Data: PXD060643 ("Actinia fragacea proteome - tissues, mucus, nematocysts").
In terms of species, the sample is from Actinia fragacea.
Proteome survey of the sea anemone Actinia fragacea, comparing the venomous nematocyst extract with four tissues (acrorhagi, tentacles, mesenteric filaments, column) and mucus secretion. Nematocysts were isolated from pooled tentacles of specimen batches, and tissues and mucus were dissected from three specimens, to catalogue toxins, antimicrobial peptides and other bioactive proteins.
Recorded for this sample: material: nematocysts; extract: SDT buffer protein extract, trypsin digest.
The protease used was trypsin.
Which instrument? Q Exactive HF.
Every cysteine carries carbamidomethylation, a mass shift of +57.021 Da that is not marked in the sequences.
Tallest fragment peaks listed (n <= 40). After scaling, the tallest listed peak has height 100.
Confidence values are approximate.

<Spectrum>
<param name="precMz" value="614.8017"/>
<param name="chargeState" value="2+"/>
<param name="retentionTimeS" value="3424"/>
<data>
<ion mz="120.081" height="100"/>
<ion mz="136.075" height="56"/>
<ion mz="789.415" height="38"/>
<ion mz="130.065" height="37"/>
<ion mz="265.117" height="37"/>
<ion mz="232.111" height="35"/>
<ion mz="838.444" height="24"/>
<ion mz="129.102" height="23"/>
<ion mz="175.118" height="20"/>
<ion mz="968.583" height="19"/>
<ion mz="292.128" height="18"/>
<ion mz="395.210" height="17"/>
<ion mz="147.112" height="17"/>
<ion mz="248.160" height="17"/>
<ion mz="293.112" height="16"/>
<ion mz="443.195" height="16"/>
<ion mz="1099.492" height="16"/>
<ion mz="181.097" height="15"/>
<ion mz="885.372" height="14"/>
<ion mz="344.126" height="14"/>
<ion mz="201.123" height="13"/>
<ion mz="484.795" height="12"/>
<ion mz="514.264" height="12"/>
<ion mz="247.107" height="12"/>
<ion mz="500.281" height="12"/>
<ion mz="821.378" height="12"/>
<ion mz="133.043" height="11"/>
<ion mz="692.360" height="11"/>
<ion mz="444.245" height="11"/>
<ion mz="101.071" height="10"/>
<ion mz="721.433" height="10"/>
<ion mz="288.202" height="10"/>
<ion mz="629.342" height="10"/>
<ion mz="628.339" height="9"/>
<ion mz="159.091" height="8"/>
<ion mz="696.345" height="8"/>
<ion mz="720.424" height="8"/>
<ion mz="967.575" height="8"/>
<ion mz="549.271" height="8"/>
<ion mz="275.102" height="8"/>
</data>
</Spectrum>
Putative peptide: EYFPMDVVTK
Match probability: 99%
Molecular formula: C57H85N11O17S; Calculated mass: 1227.5846 Da; Mass error: +3.5 ppm; Share of listed intensity explained: 51%; Backbone bonds with an ion: 5 of 9; Neutral mass: 1227.589 Da
Fragment annotation:
- imm. F, 120.081
- y(1)-H2O, 129.102
- imm. Y, 136.075
- y(1), 147.112
- int. VT, 201.123
- y(2), 248.160
- a(2), 265.117
- b(2)-H2O, 275.102
- b(2), 293.112
- int. PMD, 344.126
- y(7)²⁺, 395.210
- int. PMDV, 443.195
- y(6), 692.360
- y(7), 789.415